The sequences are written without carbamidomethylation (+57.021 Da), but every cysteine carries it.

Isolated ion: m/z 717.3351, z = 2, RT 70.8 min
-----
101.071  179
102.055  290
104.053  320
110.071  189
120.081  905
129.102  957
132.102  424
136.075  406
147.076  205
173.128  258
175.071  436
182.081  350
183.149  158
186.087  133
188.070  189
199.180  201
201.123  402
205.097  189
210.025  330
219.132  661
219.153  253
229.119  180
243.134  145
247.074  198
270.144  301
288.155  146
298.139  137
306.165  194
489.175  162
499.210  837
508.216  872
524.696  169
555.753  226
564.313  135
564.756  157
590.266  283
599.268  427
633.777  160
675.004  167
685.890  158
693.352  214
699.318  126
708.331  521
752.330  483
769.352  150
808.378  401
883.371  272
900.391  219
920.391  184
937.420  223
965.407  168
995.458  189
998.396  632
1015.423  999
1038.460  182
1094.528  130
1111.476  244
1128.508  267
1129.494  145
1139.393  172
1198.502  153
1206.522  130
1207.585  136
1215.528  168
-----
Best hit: QGPGRDSAMDLSSL (confidence 99%)
Modified residues: none | Formula: C57H96N18O23S | Matched intensity: 55% | Bonds covered: 8 of 13 | Source protein: Protein bassoon (BSN, Q9UPA5) | Position in protein: 2006-2019 | Organism: Homo sapiens | Observed mass: 1432.656 Da | Order not shown by the fragments: Q1-G2, P3-G4, R5-A8
Peaks accounted for:
-----
101.071  179 <a1>
102.055  290 <unknown>
104.053  320 <imm. M>
110.071  189 <unknown>
120.081  905 <unknown>
129.102  957 <unknown>
132.102  424 <y1>
136.075  406 <unknown>
147.076  205 <int SS-CO>
173.128  258 <unknown>
175.071  436 <int SS>
182.081  350 <unknown>
183.149  158 <unknown>
186.087  133 <b2>
188.070  189 <unknown>
199.180  201 <unknown>
201.123  402 <y2-H2O>
205.097  189 <unknown>
210.025  330 <unknown>
219.132  661 <y2>
219.153  253 <unknown>
229.119  180 <int DL>
243.134  145 <unknown>
247.074  198 <int MD>
270.144  301 <unknown>
288.155  146 <y3-H2O>
298.139  137 <unknown>
306.165  194 <y3>
489.175  162 <unknown>
499.210  837 <b10-H2O++>
508.216  872 <b10++>
524.696  169 <unknown>
555.753  226 <b11-H2O++>
564.313  135 <unknown>
564.756  157 <b11++>
590.266  283 <unknown>
599.268  427 <b12-H2O++>
633.777  160 <unknown>
675.004  167 <unknown>
685.890  158 <unknown>
693.352  214 <unknown>
699.318  126 <unknown>
708.331  521 <precursor-H2O++>
752.330  483 <b8-NH3>
769.352  150 <b8>
808.378  401 <unknown>
883.371  272 <b9-NH3>
900.391  219 <b9>
920.391  184 <y9-H2O>
937.420  223 <unknown>
965.407  168 <unknown>
995.458  189 <unknown>
998.396  632 <b10-NH3>
1015.423  999 <b10>
1038.460  182 <unknown>
1094.528  130 <y10>
1111.476  244 <b11-NH3>
1128.508  267 <b11>
1129.494  145 <unknown>
1139.393  172 <unknown>
1198.502  153 <b12-NH3>
1206.522  130 <unknown>
1207.585  136 <unknown>
1215.528  168 <b12>
-----

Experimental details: Sample from Homo sapiens. Conditions of this sample: material: prefrontal cortex, sarkosyl-insoluble filament extract; clinical group: FTLD-TDP type C; extract: sarkosyl-insoluble, chymotrypsin digest; fraction: 1. Digest: chymotrypsin. Fragment spectra were generated by HCD and measured on Q Exactive Plus.